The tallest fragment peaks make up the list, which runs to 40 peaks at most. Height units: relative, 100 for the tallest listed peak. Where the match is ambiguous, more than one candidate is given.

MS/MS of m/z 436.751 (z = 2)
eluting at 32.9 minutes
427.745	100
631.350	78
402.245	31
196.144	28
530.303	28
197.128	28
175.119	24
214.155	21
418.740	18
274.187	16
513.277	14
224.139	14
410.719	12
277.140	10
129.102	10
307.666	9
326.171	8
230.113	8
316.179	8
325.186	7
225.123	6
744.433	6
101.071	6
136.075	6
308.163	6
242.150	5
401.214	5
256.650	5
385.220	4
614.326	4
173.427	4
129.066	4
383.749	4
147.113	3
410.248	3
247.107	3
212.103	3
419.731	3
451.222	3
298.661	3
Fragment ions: 175.119: y1 +R; 274.187: y2 +V; 402.245: y3 +Q; 530.303: y4 +Q; 631.350: y5 +T; 316.179: y5²⁺; 744.433: y6 +L; 242.150: b2 +QL; 385.220: y3-NH3; 513.277: y4-NH3; 614.326: y5-NH3; 307.666: y5-NH3²⁺; 224.139: b2-H2O; 225.123: b2-NH3; 325.186: b3-H2O; 326.171: b3-NH3; 101.071: a1; 214.155: a2; 427.745: parent-H2O²⁺; 212.103: internal TQ-H2O; 230.113: internal TQ
Sequences that fit:
* QLTQQVR (confidence 0.99)
Modified residues: none
Molecular formula: C36H65N13O12
Share of listed intensity explained: 72%
Bonds covered: 6 of 6
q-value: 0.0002
From protein: Hydroxylamine reductase (hcp, A0ABV1DCL7)

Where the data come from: Conditions of this sample: material: cell lysate; treatment: vehicle (DMSO); time: 4 h. The peptides result from digestion with trypsin. Run on Orbitrap Fusion.